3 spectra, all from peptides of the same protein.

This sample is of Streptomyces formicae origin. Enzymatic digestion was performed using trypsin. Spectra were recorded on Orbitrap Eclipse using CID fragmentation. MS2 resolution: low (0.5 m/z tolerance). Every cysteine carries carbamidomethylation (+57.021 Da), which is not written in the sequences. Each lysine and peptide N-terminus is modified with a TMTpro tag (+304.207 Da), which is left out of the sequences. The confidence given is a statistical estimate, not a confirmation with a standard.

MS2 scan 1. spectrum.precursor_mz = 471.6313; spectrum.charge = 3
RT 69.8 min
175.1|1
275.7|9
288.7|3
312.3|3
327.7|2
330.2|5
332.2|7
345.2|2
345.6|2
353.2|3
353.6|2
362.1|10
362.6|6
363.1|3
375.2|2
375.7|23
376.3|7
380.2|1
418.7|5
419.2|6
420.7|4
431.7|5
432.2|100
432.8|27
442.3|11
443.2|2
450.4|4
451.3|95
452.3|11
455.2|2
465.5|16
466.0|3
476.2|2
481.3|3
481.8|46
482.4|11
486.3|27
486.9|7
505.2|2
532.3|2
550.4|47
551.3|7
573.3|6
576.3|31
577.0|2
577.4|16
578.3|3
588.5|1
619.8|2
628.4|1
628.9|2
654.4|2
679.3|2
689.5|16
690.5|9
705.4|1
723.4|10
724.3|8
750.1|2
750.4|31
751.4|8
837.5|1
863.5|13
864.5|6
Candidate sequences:
* TLCALVK, probable
Peak identities: 451.3 = y1, 550.4 = y2, 275.7 = y2++, 750.4 = b4, 375.7 = b4++, 863.5 = b5, 432.2 = b5++, 481.8 = b6++, 452.3 = y1 M+1, 551.3 = y2 M+1, 751.4 = b4 M+1, 864.5 = b5 M+1

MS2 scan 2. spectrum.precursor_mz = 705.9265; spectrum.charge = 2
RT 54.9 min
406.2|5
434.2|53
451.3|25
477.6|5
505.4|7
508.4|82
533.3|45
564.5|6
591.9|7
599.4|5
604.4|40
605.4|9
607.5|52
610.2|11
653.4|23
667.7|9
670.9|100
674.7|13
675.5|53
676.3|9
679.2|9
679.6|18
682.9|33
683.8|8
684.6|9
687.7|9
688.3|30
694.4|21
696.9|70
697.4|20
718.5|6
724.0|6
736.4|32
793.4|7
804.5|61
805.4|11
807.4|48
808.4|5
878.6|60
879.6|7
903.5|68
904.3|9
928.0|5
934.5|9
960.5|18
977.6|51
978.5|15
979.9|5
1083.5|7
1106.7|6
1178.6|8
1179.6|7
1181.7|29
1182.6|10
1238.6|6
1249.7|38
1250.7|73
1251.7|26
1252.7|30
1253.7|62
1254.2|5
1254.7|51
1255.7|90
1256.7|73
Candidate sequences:
* EVAAEVGK, secure
Peak identities: 451.3 = y1, 508.4 = y2, 607.5 = y3, 736.4 = y4, 807.4 = y5, 878.6 = y6, 977.6 = y7, 434.2 = b1, 533.3 = b2, 604.4 = b3, 675.5 = b4, 804.5 = b5, 903.5 = b6, 960.5 = b7, 718.5 = y4-H2O, 406.2 = a1, 505.4 = a2, 696.9 = precursor-H2O++, 605.4 = b3 M+1, 676.3 = b4 M+1, 805.4 = b5 M+1, 808.4 = y5 M+1, 879.6 = y6 M+1, 978.5 = y7 M+1

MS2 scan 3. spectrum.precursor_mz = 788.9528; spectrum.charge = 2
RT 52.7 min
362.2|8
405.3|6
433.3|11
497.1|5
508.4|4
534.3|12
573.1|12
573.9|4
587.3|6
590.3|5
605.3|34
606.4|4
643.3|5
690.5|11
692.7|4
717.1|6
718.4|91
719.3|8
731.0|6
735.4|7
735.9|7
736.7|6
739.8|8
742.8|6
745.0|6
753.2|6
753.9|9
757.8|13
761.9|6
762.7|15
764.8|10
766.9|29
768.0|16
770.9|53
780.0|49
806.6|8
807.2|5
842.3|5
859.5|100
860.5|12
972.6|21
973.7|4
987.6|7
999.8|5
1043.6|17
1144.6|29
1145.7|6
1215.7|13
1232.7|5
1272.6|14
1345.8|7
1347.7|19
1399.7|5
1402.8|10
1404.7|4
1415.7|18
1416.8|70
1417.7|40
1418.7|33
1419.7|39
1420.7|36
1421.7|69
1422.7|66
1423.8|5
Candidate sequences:
* GATALPTASGTAVR, secure
Peak identities: 590.3 = y6, 859.5 = y9, 972.6 = y10, 1043.6 = y11, 1144.6 = y12, 1215.7 = y13, 362.2 = b1, 433.3 = b2, 534.3 = b3, 605.3 = b4, 718.4 = b5, 987.6 = b8, 1232.7 = b11, 1402.8 = b13, 643.3 = y7-H2O, 587.3 = b4-H2O, 405.3 = a2, 690.5 = a5, 573.1 = y12++ or y6-NH3, 780.0 = precursor-H2O++, 606.4 = b4 M+1, 719.3 = b5 M+1, 860.5 = y9 M+1, 973.7 = y10 M+1, 1145.7 = y12 M+1

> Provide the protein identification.
Low molecular weight antigen MTB12-like C-terminal domain-containing protein (KY5_1647c, A0A291Q5A2).

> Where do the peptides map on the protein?
EVAAEVGK (152-159), GATALPTASGTAVR (178-191), TLCALVK (202-208).

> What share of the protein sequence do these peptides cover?
Residues covered: 29; residues in the protein: 219; coverage: 13%.